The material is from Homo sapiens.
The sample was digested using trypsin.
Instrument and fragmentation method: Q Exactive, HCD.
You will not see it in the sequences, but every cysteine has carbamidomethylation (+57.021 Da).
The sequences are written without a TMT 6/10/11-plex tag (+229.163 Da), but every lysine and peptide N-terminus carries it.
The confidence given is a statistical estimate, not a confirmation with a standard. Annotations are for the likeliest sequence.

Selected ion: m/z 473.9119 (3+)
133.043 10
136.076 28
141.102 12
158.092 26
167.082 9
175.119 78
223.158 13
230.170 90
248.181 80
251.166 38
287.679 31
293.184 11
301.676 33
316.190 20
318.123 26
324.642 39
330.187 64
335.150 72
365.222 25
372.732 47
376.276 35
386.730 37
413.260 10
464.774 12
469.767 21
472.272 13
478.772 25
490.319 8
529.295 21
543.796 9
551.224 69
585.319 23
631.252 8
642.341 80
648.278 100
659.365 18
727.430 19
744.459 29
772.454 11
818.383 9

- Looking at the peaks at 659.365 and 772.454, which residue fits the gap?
  Here the gap is 113.089, a match for leucine or isoleucine (L/I) with its residue mass of 113.084.

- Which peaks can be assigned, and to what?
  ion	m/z
y1 +R	175.119
y2 +C	335.150
y4 +SE	551.224
y5 +P	648.278
y5 2+	324.642
y7 +GL	818.383
b3 2+ +RSE	301.676
b4 +G	659.365
b4 2+	330.187
b5 +L	772.454
b5 2+	386.730
b7 2+ +PS	478.772
y1-NH3	158.092
y2-NH3	318.123
y5-NH3	631.252
b3-NH3	585.319
b4-NH3	642.341
b7-H2O 2+	469.767
a5	744.459
immonium C(cam)	133.043
tag ion	230.170

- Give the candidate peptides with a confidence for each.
  RSEGLPSECR
Estimated confidence: 99%